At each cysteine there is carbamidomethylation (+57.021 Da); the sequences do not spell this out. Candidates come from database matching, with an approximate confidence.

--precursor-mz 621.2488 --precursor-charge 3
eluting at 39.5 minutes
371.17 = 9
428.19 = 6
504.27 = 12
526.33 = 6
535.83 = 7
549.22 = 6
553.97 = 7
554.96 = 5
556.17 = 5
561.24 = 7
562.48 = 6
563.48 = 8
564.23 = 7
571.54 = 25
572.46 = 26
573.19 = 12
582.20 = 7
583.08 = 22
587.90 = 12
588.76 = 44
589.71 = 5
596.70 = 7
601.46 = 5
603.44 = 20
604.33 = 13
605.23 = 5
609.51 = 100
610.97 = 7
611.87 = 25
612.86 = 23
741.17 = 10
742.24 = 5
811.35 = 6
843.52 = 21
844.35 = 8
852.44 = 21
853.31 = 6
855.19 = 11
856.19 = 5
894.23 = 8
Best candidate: SASSDTSEELNSQDS(+79.97)PK - probable, 85%; or other - outside chance, 15%
PTMs: phosphorylation on S15 | Monoisotopic mass: 1860.7262 Da | Error: -0.9 ppm | Intensity explained: 24% | Backbone bonds with an ion: 4 of 16 | Protein's organism: Mus musculus | Residues the ladder does not order: S1-A2, S3-E9, S12-K17
Peaks accounted for: 741.17 y6, 371.17 y6^2+, 855.19 y7, 852.44 y15^2+, 894.23 b9, 504.27 b10^2+, 561.24 b11^2+, 588.76 p-H3PO4^3+, 742.24 y6 13C, 856.19 y7 13C

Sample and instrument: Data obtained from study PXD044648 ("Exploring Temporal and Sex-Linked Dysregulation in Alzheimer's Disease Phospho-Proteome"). In terms of species, the sample is from Mus musculus. Experimental condition: material: hippocampus; time: 9 months of age; extract: TiO2-enriched phosphopeptides. The proteins were cleaved with trypsin. Note that the data were acquired on LTQ Orbitrap Elite with CID fragmentation. Low-resolution MS/MS; allow 0.5 m/z on fragment masses.